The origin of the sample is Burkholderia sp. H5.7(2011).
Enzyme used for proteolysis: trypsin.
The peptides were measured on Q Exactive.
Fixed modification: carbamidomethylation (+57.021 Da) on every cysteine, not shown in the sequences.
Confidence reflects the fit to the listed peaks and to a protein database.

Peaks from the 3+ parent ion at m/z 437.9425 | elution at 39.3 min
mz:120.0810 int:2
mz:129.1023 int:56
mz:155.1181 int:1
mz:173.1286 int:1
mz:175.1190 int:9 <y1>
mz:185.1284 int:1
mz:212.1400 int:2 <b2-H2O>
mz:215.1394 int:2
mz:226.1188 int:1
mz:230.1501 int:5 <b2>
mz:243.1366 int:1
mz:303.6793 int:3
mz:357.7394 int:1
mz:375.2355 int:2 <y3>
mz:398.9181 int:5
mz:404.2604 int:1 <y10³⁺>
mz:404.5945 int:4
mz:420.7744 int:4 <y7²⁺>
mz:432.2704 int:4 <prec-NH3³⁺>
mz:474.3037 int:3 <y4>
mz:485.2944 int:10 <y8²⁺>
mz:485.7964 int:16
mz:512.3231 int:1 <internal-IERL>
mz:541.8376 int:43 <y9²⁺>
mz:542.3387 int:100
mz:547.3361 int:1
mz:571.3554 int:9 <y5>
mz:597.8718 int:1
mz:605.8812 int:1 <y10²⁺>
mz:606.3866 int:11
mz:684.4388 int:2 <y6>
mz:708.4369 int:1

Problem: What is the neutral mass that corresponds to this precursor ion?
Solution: 1310.806 Da, the result of (m/z minus 1.00728) times 3.

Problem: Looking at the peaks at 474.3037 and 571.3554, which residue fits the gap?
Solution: Delta = 97.0517; match: proline (P) (residue mass 97.0528).

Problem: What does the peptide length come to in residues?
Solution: Residues: 11.

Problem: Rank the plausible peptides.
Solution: TKIERLPVSIR [99%]